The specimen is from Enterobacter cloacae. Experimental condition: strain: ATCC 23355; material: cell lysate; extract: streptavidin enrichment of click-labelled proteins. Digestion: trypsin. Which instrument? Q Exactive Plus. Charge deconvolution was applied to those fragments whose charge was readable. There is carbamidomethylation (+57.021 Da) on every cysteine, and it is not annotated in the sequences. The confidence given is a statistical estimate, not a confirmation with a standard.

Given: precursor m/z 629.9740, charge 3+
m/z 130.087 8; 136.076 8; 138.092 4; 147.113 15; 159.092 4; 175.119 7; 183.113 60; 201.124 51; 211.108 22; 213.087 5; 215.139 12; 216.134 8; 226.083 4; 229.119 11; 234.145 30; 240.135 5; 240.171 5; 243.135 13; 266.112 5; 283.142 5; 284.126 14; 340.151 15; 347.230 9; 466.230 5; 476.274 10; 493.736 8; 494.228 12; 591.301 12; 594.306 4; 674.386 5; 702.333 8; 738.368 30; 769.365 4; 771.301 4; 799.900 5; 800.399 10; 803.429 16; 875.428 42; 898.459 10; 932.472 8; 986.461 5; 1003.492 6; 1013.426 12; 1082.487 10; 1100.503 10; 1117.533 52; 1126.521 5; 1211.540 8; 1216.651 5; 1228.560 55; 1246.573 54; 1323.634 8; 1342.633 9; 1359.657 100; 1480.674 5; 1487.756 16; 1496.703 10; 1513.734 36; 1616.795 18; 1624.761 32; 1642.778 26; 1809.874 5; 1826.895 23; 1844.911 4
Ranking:
1) EVEK[Carbamyl]LENQHFDEISK [90%]
Modified residues: carbamylation on K4 | Precursor mass error: -0.5 ppm | Residues the ladder does not order: E1-V2, E3-K4
Labelled peaks:
y1-NH3: 130.087
y1: 147.113
a2: 201.124
b2-H2O: 211.108
internal LE-CO: 215.139
y2-H2O: 216.134
b2: 229.119
y2: 234.145
internal LE: 243.135
b3-H2O: 340.151
y3: 347.230
y4: 476.274
y8-NH3 2+: 493.736
y5: 591.301
y6: 738.368
y7: 875.428
y8-NH3: 986.461
y8: 1003.492
y9-NH3: 1100.503
y9: 1117.533
y10-H2O: 1228.560
y10: 1246.573
y11-NH3: 1342.633
y11: 1359.657
y12-NH3: 1513.734
y13-NH3: 1642.778